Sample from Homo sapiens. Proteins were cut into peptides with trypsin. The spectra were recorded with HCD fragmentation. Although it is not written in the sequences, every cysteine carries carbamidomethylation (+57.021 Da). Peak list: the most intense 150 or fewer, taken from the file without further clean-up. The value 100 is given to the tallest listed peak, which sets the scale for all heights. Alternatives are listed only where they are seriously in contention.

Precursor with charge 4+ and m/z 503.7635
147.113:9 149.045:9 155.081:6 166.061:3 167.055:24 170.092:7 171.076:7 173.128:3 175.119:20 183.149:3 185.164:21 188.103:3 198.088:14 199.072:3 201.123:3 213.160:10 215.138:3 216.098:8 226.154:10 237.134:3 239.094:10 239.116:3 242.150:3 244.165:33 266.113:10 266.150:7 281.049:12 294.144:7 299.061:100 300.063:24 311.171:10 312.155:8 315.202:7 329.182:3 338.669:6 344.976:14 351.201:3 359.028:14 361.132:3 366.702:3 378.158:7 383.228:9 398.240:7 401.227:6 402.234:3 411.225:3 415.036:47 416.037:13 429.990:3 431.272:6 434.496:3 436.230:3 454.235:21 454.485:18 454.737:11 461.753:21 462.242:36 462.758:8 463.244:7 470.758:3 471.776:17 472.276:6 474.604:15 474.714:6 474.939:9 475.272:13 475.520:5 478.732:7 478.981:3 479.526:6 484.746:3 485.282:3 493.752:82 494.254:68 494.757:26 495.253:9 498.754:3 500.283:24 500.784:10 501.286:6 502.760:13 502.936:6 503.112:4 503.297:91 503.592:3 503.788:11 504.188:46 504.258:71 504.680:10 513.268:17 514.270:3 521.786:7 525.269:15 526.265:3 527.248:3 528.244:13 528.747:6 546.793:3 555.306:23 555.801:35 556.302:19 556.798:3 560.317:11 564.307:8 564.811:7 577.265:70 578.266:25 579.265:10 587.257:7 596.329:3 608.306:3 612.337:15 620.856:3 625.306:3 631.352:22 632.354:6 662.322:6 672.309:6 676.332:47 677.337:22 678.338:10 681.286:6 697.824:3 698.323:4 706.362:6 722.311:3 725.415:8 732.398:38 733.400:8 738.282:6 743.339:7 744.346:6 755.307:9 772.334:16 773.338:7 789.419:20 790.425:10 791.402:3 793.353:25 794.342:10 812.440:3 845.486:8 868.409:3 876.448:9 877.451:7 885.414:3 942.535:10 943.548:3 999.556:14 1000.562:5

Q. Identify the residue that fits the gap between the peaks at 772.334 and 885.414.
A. The gap is 113.080, which matches leucine or isoleucine (L/I), residue mass 113.084.

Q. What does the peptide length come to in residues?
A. Its length is 18 residues.

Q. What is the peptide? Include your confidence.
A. {"NSDRNQGLQGPLTAEQKR": "near certain"}

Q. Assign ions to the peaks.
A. 732.398 (y6+); 555.801 (y10-NH3++); 500.283 (y9++); 555.306 (y10-H2O++); 631.352 (y5+); 175.119 (y1+); 556.302 (y10-NH3++ iso1); 471.776 (y8++); 772.334 (b7+); 612.337 (y11-NH3++); 999.556 (y9+); 560.317 (y4+); 942.535 (y8+); 500.784 (y9++ iso1); 383.228 (PLTA internal); 755.307 (b7-NH3+); 733.400 (y6+ iso1); 845.486 (y7+); 564.307 (y10++); 587.257 (b5+); 773.338 (b7+ iso1); 378.158 (b7-NH3++); 564.811 (y10++ iso1); 632.354 (y5+ iso1); 472.276 (y8++ iso1); 501.286 (y9++ iso2); 431.272 (y3+); 1000.562 (y9+ iso1); 885.414 (b8+); 366.702 (y6++); 620.856 (y11++)